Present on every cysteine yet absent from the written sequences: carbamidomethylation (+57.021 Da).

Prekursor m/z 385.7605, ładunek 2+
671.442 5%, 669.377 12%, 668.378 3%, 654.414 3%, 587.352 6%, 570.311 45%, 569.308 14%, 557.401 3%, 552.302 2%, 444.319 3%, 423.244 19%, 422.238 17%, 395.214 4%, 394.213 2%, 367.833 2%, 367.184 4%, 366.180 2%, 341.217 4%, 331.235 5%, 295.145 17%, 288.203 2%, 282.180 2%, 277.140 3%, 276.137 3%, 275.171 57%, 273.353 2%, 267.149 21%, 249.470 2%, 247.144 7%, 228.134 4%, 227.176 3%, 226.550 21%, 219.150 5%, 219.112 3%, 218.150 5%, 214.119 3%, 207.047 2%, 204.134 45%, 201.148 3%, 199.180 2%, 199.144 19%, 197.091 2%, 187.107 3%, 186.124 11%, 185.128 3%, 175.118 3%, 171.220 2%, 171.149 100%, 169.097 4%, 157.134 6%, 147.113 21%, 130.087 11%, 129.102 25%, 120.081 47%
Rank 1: VNLLLAK
Certainty: strong
Competing matches: none
Modified residues: none; Monoisotopic mass: 769.5062 Da; Matched intensity: 16%; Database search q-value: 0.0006; Source protein: Amine oxidase domain-containing protein (FOMPIDRAFT_1046867, S8EE94); Measured neutral mass: 769.506 Da; Residues whose order the peaks leave open: none
Annotated peaks: y1-18 at 129.102; y1 at 147.113; y1-17 at 130.087; a2 at 186.124; y2 at 218.150; y3 at 331.235; y6 at 671.442; y5 at 557.401; y6-17 at 654.414; b2 at 214.119; y4 at 444.319; b2-17 at 197.091
Probable co-eluting peptide: VVFFAGK (2+), giving b2 at 199.144; y2 at 204.134; y3 at 275.171; y4 at 422.238; y5 at 569.308; y6 at 668.378

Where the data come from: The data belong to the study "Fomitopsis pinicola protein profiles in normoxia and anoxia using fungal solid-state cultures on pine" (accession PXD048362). Source species: Fomitopsis pinicola. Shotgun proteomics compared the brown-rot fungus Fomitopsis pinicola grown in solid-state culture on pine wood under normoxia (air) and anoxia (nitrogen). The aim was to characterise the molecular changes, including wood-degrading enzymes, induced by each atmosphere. The protein sample was treated with trypsin for digestion. Spectra were acquired on Orbitrap Exploris 480.